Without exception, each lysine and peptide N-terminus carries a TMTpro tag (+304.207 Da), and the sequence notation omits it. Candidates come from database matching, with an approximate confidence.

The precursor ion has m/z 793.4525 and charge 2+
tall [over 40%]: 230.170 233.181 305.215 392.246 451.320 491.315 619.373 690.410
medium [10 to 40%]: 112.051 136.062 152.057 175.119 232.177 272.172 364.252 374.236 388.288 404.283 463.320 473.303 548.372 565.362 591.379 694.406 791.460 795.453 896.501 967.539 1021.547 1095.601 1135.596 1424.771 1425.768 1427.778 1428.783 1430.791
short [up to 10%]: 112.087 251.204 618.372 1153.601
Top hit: SVQATTENK
Conf.: 99%
Chemical formula: C55[13C]14H118N14[15N]4O23
Theoretical neutral mass: 1584.8968 Da
Precursor error: -4.0 ppm
Backbone bonds with an ion: 8 of 8
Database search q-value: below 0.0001
Neutral mass: 1584.890 Da
Residues whose order the peaks leave open: none
Peaks accounted for: 305.215 tag ion | 364.252 a1 | 392.246 b1 | 451.320 y1 | 463.320 a2 | 473.303 b2-H2O | 491.315 b2 | 565.362 y2 | 591.379 a3 | 619.373 b3 | 690.410 b4 | 694.406 y3 | 791.460 b5 | 795.453 y4 | 896.501 y5 | 967.539 y6 | 1021.547 b7 | 1095.601 y7 | 1135.596 b8

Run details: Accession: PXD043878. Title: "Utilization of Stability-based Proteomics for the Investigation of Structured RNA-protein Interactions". Organism(s): Homo sapiens. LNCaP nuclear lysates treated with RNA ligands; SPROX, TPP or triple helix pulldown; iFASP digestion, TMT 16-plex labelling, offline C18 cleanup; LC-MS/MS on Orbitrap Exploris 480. Conditions of this sample: strain: LNCaP; material: nuclear lysate. Proteins were subjected to digestion with trypsin. Acquired on Orbitrap Exploris 480 with HCD.